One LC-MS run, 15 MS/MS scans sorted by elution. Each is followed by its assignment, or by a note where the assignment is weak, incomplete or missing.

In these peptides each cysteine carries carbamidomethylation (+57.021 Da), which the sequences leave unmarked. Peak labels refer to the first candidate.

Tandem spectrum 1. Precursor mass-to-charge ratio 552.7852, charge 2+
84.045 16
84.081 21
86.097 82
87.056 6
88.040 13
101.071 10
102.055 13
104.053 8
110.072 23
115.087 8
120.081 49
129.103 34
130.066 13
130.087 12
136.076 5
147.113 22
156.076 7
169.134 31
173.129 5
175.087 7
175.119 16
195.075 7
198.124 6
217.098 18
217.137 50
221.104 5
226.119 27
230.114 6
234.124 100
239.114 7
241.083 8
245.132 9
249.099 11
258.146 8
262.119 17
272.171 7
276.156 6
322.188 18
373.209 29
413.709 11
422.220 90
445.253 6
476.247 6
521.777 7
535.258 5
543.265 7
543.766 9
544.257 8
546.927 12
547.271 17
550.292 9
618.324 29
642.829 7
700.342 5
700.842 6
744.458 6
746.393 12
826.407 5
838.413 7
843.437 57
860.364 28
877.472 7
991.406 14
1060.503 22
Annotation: 234.124 is a(2) | 422.220 is y(9)²⁺ | 843.437 is y(9) | 120.081 is F immonium | 129.103 is y(1)-H2O | 618.324 is y(7) | 147.113 is y(1) | 84.081 is K-NH3 immonium | 262.119 is b(2) | 84.045 is Q-NH3 immonium | 746.393 is y(8) | 130.087 is y(1)-NH3 | 413.709 is y(9)-NH3²⁺ | 101.071 is Q immonium | 543.766 is precursor-H2O²⁺ | 544.257 is precursor-NH3²⁺ | 230.114 is y(5)-NH3²⁺ | 476.247 is y(5) | 87.056 is a(1) | 826.407 is y(9)-NH3
Candidate: NFPQAANGSAK
Est. probability: 0.90
Mods: none
Explained intensity: 46%
Protein: Acyl-protein thioesterase 2 (Lypla2, Q9WTL7)
Order taken from the database: N1-F2, N7-A10

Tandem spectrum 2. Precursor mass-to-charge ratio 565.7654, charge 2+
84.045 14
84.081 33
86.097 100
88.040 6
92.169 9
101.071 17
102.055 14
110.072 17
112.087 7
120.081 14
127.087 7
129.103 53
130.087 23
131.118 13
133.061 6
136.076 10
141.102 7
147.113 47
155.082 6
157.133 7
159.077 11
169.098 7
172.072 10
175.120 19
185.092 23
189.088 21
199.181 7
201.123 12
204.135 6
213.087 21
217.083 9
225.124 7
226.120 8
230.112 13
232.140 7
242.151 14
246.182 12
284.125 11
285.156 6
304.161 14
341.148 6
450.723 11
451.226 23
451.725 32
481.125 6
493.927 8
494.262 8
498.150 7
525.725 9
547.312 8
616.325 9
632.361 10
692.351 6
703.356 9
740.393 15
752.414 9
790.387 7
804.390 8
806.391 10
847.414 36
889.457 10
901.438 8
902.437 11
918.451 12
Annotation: 86.097 is L/I immonium | 847.414 is y(8) | 185.092 is a(2) | 213.087 is b(2) | 175.120 is y(1) | 918.451 is y(9) | 284.125 is b(3) | 450.723 is y(9)-H2O²⁺ | 616.325 is y(5) | 703.356 is y(6) | 226.120 is internal PAG | 790.387 is y(7) | 112.087 is R-NH3 immonium | 88.040 is a(1) | 341.148 is b(4)
Candidate: DPAGSSPCALR
Est. probability: 0.99
Mods: only the fixed ones
Explained intensity: 31%
Protein: non-specific serine/threonine protein kinase (Lmtk3, A0A3B2WCD2)
Order taken from the database: D1-P2, P7-L10

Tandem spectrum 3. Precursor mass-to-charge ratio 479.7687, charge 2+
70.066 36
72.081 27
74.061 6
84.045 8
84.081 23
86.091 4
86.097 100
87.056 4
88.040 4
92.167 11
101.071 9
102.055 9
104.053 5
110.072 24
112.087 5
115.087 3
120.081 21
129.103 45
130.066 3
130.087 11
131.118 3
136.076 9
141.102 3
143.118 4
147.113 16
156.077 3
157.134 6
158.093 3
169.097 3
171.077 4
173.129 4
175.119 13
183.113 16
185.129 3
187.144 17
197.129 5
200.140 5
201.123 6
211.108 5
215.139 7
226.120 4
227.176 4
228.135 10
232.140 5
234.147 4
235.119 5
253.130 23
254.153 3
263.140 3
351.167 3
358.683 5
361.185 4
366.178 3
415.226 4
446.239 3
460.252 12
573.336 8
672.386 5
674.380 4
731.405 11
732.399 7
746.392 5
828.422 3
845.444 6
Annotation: 86.097 is L/I immonium | 72.081 is V immonium | 175.119 is y(1) | 460.252 is y(4) | 731.405 is y(7) | 228.135 is b(2) | 102.055 is E immonium | 573.336 is y(5) | 84.045 is E-H2O immonium | 74.061 is T immonium | 845.444 is y(8) | 232.140 is y(2) | 200.140 is a(2) | 112.087 is R-NH3 immonium | 211.108 is b(2)-NH3 | 87.056 is N immonium | 361.185 is y(3) | 674.380 is y(6) | 828.422 is y(8)-NH3 | 158.093 is y(1)-NH3
Candidate: LNGTIVEGR
Est. probability: 0.99
Mods: none
Explained intensity: 39%
Protein: RNA binding protein fox-1 homolog 3 (Rbfox3, Q8BIF2)
Order taken from the database: none

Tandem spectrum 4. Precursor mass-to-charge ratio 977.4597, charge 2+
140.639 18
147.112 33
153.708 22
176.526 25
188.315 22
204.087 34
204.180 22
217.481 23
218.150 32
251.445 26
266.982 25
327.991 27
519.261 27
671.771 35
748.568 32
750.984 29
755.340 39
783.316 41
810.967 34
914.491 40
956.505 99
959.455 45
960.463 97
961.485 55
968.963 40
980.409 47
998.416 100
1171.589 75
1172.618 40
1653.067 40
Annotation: 998.416 is b(10) | 956.505 is y(10) | 1171.589 is y(13) | 980.409 is b(10)-H2O | 783.316 is b(7) | 147.112 is y(1) | 218.150 is y(2)
Candidate: ISEDSNHGSAPPSLASDAAK
Est. probability: 0.60
Lower-ranked matches: another sequence or form [0.40]

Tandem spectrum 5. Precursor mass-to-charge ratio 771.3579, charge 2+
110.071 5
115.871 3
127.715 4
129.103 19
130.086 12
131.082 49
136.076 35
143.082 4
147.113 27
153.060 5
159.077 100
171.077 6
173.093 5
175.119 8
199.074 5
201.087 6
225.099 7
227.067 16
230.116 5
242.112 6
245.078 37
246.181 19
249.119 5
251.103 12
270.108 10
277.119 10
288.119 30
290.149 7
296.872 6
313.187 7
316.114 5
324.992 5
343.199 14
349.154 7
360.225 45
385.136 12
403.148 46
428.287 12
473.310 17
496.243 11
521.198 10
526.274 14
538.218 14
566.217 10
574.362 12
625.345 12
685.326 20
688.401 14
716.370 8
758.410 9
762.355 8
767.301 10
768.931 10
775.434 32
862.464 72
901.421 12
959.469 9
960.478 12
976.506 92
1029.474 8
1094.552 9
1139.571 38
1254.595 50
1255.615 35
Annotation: 159.077 is b(2) | 976.506 is y(9) | 862.464 is y(8) | 1254.595 is y(11) | 131.082 is a(2) | 403.148 is b(4) | 360.225 is y(3) | 1139.571 is y(10) | 245.078 is internal ED | 136.076 is Y immonium | 775.434 is y(7) | 288.119 is b(3) | 147.113 is y(1) | 246.181 is y(2) | 129.103 is y(1)-H2O | 473.310 is y(4) | 227.067 is internal ED-H2O | 688.401 is y(6) | 538.218 is a(5) | 343.199 is y(3)-NH3 | 574.362 is y(5) | 385.136 is b(4)-H2O | 130.086 is y(1)-NH3 | 566.217 is b(5) | 270.108 is b(3)-H2O | 758.410 is y(7)-NH3 | 762.355 is precursor-H2O²⁺ | 201.087 is internal AE | 316.114 is internal AED | 173.093 is internal AE-CO
Candidate: SAEDYNSSNTLNVK
Est. probability: 0.99
Mods: none
Explained intensity: 73%
Protein: Serine/threonine-protein kinase PAK 1 (Pak1, O88643)
Order taken from the database: S1-A2

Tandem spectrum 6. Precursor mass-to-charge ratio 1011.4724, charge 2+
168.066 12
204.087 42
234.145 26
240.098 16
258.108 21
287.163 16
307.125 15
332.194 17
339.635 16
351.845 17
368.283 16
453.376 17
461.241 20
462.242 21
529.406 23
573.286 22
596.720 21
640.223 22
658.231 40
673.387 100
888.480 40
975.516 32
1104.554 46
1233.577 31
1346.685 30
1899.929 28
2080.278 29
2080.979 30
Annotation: 673.387 is y(6) | 1104.554 is y(10) | 888.480 is y(8) | 658.231 is b(6)-H2O | 975.516 is y(9) | 1346.685 is y(12) | 234.145 is y(2) | 258.108 is b(2) | 240.098 is b(2)-H2O
Candidate: EQSDDTLEESSQPTQISK
Est. probability: 0.90
Mods: none
Explained intensity: 46%
Protein: SPARC-like protein 1 (Sparcl1, P70663)
Order taken from the database: E1-Q2, S3-T6, L7-E8, S11-Q12, P13-I16, S17-K18

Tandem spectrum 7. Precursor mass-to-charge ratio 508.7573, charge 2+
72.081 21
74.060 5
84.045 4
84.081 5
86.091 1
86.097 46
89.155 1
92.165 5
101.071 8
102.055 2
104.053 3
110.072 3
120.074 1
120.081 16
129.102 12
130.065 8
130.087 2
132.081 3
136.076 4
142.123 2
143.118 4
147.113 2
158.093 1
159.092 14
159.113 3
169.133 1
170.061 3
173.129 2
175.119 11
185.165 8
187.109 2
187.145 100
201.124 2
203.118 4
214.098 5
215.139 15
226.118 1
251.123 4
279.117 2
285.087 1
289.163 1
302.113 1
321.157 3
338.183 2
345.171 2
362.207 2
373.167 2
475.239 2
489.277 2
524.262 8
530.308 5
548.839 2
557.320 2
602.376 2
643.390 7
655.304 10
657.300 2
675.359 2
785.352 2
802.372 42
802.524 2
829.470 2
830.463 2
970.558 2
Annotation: 187.145 is a(2) | 86.097 is L/I immonium | 802.372 is y(5) | 120.081 is F immonium | 215.139 is b(2) | 159.092 is W immonium | 175.119 is y(1) | 655.304 is y(4) | 524.262 is y(3) | 74.060 is a(1) | 251.123 is internal FM-CO | 136.076 is Y immonium | 104.053 is M immonium | 321.157 is y(2)-NH3 | 279.117 is internal FM | 338.183 is y(2) | 362.207 is b(3) | 785.352 is y(5)-NH3 | 475.239 is b(4)-H2O | 158.093 is y(1)-NH3
Candidate: TIFMWYR
Est. probability: 0.99
Mods: none
Explained intensity: 65%
Protein: 4-aminobutyrate aminotransferase, mitochondrial (Abat, P61922)
Order taken from the database: T1-I2

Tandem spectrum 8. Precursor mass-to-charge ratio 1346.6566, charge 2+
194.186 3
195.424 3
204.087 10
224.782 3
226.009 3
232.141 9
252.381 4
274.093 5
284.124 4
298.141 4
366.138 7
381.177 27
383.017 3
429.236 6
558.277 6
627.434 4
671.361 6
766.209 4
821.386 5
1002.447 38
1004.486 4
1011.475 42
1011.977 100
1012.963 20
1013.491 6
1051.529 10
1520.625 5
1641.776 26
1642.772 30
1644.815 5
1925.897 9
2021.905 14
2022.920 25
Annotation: 1011.977 is y(20)²⁺ 13C | 1011.475 is y(20)²⁺ | 1002.447 is y(9) | 1642.772 is y(16) 13C | 381.177 is internal EPPG | 1641.776 is y(16) | 1051.529 is b(10) | 232.141 is y(2) | 429.236 is b(4) | 671.361 is b(6) | 821.386 is y(16)²⁺ | 284.124 is internal PGE
Candidate: LLDSLEPPGEPGPSTSIPENDTVDGR
Est. probability: 0.60
Lower-ranked matches: another sequence or form [0.40]

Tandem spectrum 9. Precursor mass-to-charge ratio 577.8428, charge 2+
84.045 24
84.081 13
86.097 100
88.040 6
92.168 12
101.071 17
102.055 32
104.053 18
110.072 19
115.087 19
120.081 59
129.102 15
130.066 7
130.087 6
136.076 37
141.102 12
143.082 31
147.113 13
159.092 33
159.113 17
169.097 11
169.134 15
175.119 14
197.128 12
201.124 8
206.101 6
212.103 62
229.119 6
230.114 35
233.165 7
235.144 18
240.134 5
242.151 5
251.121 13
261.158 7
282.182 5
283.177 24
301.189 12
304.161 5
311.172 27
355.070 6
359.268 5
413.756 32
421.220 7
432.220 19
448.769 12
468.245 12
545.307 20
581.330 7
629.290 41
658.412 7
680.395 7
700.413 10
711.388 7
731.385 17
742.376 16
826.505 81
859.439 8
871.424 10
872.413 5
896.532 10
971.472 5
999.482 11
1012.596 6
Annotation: 86.097 is L/I immonium | 826.505 is y(8) | 212.103 is b(3)-H2O | 230.114 is b(3) | 413.756 is y(8)²⁺ | 143.082 is b(2) | 311.172 is b(4)-H2O | 115.087 is a(2) | 129.102 is y(1)-H2O | 84.081 is K-NH3 immonium | 147.113 is y(1) | 468.245 is internal PALAD | 658.412 is y(6) | 581.330 is internal PALADL | 88.040 is D immonium | 130.087 is y(1)-NH3 | 1012.596 is y(10) | 282.182 is internal PAL | 359.268 is y(3)
Candidate: AASVPALADLVK
Est. probability: 0.99
Mods: none
Explained intensity: 42%
Protein: SH3 and multiple ankyrin repeat domains protein 2 (Shank2, Q80Z38)
Order taken from the database: P5-A6, L7-D9, L10-V11

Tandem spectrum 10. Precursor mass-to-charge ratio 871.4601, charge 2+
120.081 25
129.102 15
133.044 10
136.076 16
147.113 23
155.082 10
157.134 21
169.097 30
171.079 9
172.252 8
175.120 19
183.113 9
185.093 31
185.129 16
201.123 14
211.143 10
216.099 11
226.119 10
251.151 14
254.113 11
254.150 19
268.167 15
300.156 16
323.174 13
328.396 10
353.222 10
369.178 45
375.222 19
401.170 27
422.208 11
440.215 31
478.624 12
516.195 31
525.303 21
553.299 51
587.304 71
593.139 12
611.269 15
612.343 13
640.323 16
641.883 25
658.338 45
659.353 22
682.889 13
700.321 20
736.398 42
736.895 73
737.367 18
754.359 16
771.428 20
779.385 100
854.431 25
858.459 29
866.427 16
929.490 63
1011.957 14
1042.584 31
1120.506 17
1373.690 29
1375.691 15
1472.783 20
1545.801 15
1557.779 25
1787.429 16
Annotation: 779.385 is y(15)²⁺ | 587.304 is y(5) | 929.490 is y(9) | 658.338 is y(6) | 516.195 is internal PSSED | 1042.584 is y(10) | 1373.690 is y(13) | 858.459 is y(8) | 401.170 is internal PSSE | 1557.779 is y(15) | 147.113 is y(1) | 157.134 is a(2) | 771.428 is y(7) | 700.321 is b(7) | 375.222 is y(3) | 185.129 is b(2) | 300.156 is internal DLA | 866.427 is b(9)-H2O | 640.323 is y(6)-H2O | 129.102 is y(1)-H2O
Candidate: ALPSSEDLASLAPDLDK
Est. probability: 0.90
Mods: none
Explained intensity: 43%
Order taken from the database: A1-L2, P3-S4, S5-D7, P13-D14, L15-D16

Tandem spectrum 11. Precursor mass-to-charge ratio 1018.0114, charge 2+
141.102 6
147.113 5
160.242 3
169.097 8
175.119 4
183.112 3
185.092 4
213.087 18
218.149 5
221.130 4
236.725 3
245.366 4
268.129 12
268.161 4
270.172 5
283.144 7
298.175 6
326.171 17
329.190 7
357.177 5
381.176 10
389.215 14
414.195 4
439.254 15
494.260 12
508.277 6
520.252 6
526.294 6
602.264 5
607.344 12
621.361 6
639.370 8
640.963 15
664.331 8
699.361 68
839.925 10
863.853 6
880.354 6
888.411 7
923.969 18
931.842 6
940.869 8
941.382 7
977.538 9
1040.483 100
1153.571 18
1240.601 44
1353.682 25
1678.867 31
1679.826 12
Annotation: 1040.483 is y(9) | 699.361 is y(6) | 1240.601 is y(11) | 1678.867 is y(15) | 1353.682 is y(12) | 923.969 is y(17)²⁺ | 1153.571 is y(10) | 213.087 is internal PD | 326.171 is internal PDI | 439.254 is internal PDIL | 494.260 is internal PAPDI | 607.344 is internal PAPDIL | 268.129 is b(3)-H2O | 839.925 is y(15)²⁺ | 381.176 is internal PAPD | 977.538 is b(10)-H2O | 664.331 is b(7)-H2O | 169.097 is internal PA | 639.370 is internal PDILSL | 329.190 is y(3) | 141.102 is internal PA-CO | 298.175 is internal SLP | 357.177 is b(4) | 175.119 is y(1) | 185.092 is internal SP
Candidate: TSPAPDILSLPEDPCLGPR
Est. probability: 0.99
Mods: only the fixed ones
Explained intensity: 75%
Protein: Capping protein, Arp2/3 and myosin-I linker protein 2 (Carmil2, Q3V3V9)
Order taken from the database: T1-S2, P3-A4, P5-I7, P11-D13, P14-L16, G17-P18

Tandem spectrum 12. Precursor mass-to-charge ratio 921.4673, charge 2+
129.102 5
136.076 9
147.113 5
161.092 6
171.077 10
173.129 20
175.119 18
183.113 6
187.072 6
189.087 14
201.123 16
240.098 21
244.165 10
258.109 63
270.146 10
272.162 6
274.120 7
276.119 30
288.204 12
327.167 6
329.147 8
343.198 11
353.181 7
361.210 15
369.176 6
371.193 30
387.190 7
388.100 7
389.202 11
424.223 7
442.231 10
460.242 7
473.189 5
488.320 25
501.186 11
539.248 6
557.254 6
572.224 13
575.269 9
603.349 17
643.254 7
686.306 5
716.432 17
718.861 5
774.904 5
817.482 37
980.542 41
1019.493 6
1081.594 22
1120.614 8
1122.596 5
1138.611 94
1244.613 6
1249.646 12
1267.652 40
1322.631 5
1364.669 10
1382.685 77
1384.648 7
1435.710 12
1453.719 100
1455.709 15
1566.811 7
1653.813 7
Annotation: 1453.719 is y(13) | 1138.611 is y(10) | 1382.685 is y(12) | 258.109 is b(3)-H2O | 980.542 is y(8) | 1267.652 is y(11) | 817.482 is y(7) | 371.193 is b(4)-H2O | 276.119 is b(3) | 488.320 is y(4) | 1081.594 is y(9) | 173.129 is internal SI-CO | 175.119 is y(1) | 603.349 is y(5) | 716.432 is y(6) | 201.123 is internal SI | 361.210 is a(4) | 189.087 is b(2) | 1435.710 is y(13)-H2O | 1249.646 is y(11)-H2O | 288.204 is y(2) | 389.202 is b(4) | 1364.669 is y(12)-H2O | 171.077 is b(2)-H2O | 442.231 is b(5)-H2O | 575.269 is b(6) | 136.076 is Y immonium | 1120.614 is y(10)-H2O | 460.242 is b(5) | 387.190 is internal SIAD | 1566.811 is y(14) | 187.072 is internal AD | 557.254 is b(6)-H2O | 272.162 is internal SIA | 183.113 is internal SI-H2O | 161.092 is a(2) | 774.904 is y(14)-H2O²⁺ | 686.306 is b(7)-H2O
Candidate: TSSIADEGTYTLDSILR
Est. probability: 0.99
Mods: none
Explained intensity: 80%
Protein: Unconventional myosin-Va (Myo5a, Q99104)
Order taken from the database: T1-S2, S14-I15

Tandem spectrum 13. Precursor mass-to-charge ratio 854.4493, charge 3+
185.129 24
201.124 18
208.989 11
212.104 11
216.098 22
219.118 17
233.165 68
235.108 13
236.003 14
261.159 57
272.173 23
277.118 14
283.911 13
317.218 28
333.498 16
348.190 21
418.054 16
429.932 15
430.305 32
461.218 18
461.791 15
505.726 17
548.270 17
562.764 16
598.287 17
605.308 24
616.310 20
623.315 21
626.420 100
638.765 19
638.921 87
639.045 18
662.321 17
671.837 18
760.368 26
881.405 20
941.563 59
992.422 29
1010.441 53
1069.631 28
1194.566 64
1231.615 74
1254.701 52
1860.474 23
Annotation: 626.420 is y(6) | 1194.566 is b(11) | 941.563 is y(9) | 1010.441 is b(9) | 1254.701 is y(12) | 430.305 is y(4) | 992.422 is b(9)-H2O | 317.218 is y(3) | 1069.631 is y(10) | 605.308 is b(6)-H2O | 185.129 is internal LA | 216.098 is internal QS | 623.315 is b(6) | 881.405 is b(8) | 201.124 is internal SL | 505.726 is b(9)²⁺
Candidate: EHAATLEEELALGQQSLDPVLGLK
Est. probability: 0.90
Mods: none
Explained intensity: 46%
Protein: Protein O-linked-mannose beta-1,4-N-acetylglucosaminyltransferase 2 (Pomgnt2, Q8BW41)
Order taken from the database: E1-L6, L10-A11, G13-Q14, S16-D18, P19-V20, G22-K24

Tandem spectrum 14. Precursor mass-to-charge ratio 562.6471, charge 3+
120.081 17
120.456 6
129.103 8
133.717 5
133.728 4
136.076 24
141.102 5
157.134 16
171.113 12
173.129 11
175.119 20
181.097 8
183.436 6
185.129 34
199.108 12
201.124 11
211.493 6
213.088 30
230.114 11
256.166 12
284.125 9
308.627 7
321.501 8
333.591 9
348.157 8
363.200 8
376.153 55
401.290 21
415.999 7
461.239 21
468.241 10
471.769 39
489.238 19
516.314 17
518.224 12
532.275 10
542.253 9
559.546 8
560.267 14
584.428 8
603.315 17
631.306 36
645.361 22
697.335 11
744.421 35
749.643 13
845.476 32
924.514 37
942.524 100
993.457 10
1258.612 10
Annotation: 942.524 is y(8) | 376.153 is internal PDY | 471.769 is y(8)²⁺ | 924.514 is y(8)-H2O | 631.306 is b(6) | 744.421 is y(6) | 185.129 is b(2) | 845.476 is y(7) | 213.088 is internal PD | 136.076 is Y immonium | 645.361 is y(5) | 401.290 is y(3) | 175.119 is y(1) | 489.238 is internal PDYI | 516.314 is y(4) | 603.315 is a(6) | 157.134 is a(2) | 256.166 is b(3) | 171.113 is internal PT-CO | 199.108 is internal PT | 201.124 is internal TV | 173.129 is internal TV-CO | 468.241 is b(5) | 284.125 is internal APD | 181.097 is internal PT-H2O
Candidate: IAAPDYIPTVEDILR
Est. probability: 0.99
Mods: none
Explained intensity: 72%
Protein: Guanine nucleotide-binding protein G(z) subunit alpha (Gnaz, O70443)
Order taken from the database: I1-A2, P4-D5

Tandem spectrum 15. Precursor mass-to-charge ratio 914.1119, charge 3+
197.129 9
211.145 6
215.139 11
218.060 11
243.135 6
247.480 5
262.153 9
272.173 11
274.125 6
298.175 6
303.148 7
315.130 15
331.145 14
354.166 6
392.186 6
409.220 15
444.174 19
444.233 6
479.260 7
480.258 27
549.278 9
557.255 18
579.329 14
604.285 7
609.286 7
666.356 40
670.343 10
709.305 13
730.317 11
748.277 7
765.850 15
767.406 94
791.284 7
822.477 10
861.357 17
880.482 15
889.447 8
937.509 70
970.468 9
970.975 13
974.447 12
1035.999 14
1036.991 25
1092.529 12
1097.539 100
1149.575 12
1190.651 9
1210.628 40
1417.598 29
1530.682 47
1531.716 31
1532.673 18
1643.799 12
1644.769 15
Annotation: 1097.539 is y(10) | 767.406 is y(7) | 937.509 is y(9) | 1530.682 is b(13) | 666.356 is y(6) | 1210.628 is y(11) | 1417.598 is b(12) | 480.258 is y(4) | 444.174 is b(4) | 557.255 is b(5) | 409.220 is y(3) | 315.130 is b(3) | 880.482 is y(8) | 765.850 is b(13)²⁺ | 331.145 is internal ICG | 579.329 is y(5) | 1035.999 is y(18)²⁺ | 709.305 is b(12)²⁺ | 970.975 is y(17)²⁺ 13C | 1092.529 is y(19)²⁺ | 1643.799 is b(14) | 218.060 is internal CG | 215.139 is internal IT | 670.343 is b(6) | 970.468 is y(17)²⁺ | 197.129 is internal IT-H2O | 549.278 is y(10)²⁺ | 262.153 is y(2) | 392.186 is y(3)-NH3 | 243.135 is internal EL | 274.125 is internal IC
Candidate: ADQELLMYSHDNIICGITSVAFSR
Est. probability: 0.99
Mods: only the fixed ones
Explained intensity: 74%
Protein: Guanine nucleotide-binding protein G(I)/G(S)/G(T) subunit beta-2 (Gnb2, P62880)
Order taken from the database: A1-Q3, Y8-N12, S23-R24

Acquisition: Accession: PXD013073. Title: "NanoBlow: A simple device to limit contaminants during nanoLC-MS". The sample comes from Mus musculus. Conditions of this sample: material: brain tryptic digest; dose: 100 ng peptide injected. The peptides come from proteins digested with trypsin. Peptides were fragmented with HCD and the spectra were recorded on Q Exactive.